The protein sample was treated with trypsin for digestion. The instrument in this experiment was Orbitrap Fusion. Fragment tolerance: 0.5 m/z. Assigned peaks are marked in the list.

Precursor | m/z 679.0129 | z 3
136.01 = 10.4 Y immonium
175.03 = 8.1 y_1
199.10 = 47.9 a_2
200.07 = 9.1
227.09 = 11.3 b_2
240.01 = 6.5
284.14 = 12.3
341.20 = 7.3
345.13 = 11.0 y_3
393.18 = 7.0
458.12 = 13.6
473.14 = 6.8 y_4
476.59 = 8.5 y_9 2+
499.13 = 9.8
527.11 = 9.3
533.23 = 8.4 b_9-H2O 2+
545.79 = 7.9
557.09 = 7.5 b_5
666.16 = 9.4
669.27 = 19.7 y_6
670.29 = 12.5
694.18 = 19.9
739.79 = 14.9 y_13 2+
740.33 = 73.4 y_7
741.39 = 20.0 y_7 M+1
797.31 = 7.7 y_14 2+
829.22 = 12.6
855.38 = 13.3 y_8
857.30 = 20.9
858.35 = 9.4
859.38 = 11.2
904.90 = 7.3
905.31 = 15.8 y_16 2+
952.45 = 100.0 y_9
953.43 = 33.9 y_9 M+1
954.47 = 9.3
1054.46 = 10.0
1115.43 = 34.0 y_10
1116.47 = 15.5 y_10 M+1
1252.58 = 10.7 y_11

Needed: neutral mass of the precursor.
Take the m/z, subtract 1.00728, multiply what remains by 3, and you get 2034.017 Da.

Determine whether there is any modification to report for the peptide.
The answer is no.

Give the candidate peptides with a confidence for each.
LLSENPEHYPDAPVQGIR (99%)